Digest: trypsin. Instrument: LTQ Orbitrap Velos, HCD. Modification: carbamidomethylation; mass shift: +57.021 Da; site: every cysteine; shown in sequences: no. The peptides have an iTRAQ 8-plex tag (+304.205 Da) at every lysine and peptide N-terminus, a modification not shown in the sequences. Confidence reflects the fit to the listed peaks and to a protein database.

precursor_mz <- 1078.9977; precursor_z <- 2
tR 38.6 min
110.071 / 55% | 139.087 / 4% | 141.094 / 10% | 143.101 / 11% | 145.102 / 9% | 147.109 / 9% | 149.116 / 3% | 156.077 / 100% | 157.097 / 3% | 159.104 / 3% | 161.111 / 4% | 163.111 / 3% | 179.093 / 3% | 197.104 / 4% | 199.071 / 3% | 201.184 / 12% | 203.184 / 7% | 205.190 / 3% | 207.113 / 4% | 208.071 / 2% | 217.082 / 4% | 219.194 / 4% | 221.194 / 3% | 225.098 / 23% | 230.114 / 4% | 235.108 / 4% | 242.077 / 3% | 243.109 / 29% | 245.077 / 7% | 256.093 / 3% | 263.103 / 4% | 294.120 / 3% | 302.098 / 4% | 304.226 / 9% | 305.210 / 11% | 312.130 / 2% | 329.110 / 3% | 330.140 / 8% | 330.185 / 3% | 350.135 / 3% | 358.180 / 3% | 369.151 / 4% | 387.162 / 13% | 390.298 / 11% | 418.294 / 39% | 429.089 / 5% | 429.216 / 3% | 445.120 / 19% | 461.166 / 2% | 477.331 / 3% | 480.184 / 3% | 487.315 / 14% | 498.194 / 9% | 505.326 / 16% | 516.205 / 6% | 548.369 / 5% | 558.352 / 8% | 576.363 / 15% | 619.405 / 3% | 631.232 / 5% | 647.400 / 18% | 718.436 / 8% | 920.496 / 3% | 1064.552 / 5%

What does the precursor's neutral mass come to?
Multiplying (m/z − 1.00728) by 2 gives a neutral mass of 2155.981 Da.

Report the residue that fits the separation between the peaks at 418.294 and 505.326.
For a gap of 87.032, the match is serine (S), with residue mass 87.032.

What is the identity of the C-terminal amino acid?
It is histidine (H).

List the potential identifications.
- ISAAASDSGVESFDEGSSH (prob. 99%)

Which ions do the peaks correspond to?
156.077,y1
110.071,H immonium
418.294,b1
243.109,y2
225.098,y2-H2O
647.400,b4
505.326,b2
576.363,b3
487.315,b2-H2O
387.162,y4
390.298,a1
305.210,whole tag
498.194,y5-H2O
718.436,b5
558.352,b3-H2O
330.140,y3
245.077,DE internal
516.205,y5
631.232,y6
548.369,a3
1064.552,b9
302.098,DEG internal
369.151,y4-H2O
207.113,SF-CO internal
263.103,FD internal
217.082,ES internal
235.108,SF internal
230.114,SAA internal
920.496,b7
350.135,SFD internal
157.097,GV internal
477.331,a2
619.405,a4
199.071,ES-H2O internal
312.130,y3-H2O

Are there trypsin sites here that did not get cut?
Missed cleavages: none.

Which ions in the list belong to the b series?
b1, b2, b3, b4, b5, b7 and b9.

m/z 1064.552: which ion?
Peak at m/z 1064.552, assigned b9: the first 9 residues (ISAAASDSG), charge 1+.